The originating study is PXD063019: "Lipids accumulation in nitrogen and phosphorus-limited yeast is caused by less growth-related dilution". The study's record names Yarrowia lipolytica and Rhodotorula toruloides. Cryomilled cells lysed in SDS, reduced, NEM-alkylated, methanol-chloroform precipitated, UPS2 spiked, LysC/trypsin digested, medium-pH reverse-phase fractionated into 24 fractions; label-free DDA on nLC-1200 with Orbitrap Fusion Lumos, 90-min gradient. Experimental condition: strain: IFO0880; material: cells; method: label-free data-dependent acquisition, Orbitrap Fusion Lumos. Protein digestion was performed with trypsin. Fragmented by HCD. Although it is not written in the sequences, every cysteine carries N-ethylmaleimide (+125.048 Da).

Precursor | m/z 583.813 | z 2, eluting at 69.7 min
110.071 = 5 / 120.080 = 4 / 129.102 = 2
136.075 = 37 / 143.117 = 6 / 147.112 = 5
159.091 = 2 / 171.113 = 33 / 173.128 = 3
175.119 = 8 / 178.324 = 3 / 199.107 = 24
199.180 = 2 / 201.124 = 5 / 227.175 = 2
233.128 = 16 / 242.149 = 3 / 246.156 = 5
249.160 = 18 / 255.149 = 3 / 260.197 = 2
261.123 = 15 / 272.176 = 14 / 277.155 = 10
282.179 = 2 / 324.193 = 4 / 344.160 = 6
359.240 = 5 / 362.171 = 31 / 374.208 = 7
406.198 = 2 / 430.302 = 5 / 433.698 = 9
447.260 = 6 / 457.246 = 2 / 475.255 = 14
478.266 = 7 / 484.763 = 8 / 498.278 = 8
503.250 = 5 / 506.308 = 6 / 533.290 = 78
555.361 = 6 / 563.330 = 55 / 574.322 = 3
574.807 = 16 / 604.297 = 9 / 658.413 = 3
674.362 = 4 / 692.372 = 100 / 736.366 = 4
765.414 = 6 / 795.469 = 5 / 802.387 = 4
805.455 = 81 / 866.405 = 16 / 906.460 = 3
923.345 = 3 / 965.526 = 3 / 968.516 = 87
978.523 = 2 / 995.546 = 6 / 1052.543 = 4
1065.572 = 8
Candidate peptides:
  TPYLEGFLAR	high
Modified residues: none; Molecular formula: C55H83N13O15; Calculated mass: 1165.6132 Da; Intensity explained: 81%; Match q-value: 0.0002; Observed mass: 1165.611 Da
Peak labels: y6 at 692.372, y8 at 968.516, y7 at 805.455, y9(2+) at 533.290, y5 at 563.330, imm. Y at 136.075, a2 at 171.113, b3 at 362.171, b2 at 199.107, int(YL-CO) at 249.160, int(PY-CO) at 233.128, p-H2O(2+) at 574.807, int(PY) at 261.123, b4 at 475.255, int(YL) at 277.155, b5 at 604.297, y1 at 175.119, y9 at 1065.572, y8(2+) at 484.763, int(PYL) at 374.208, b3-H2O at 344.160, a4 at 447.260, y4 at 506.308, y3 at 359.240, int(PYLE) at 503.250, y2 at 246.156, y6-H2O at 674.362, imm. F at 120.080, int(YLE) at 406.198, b4-H2O at 457.246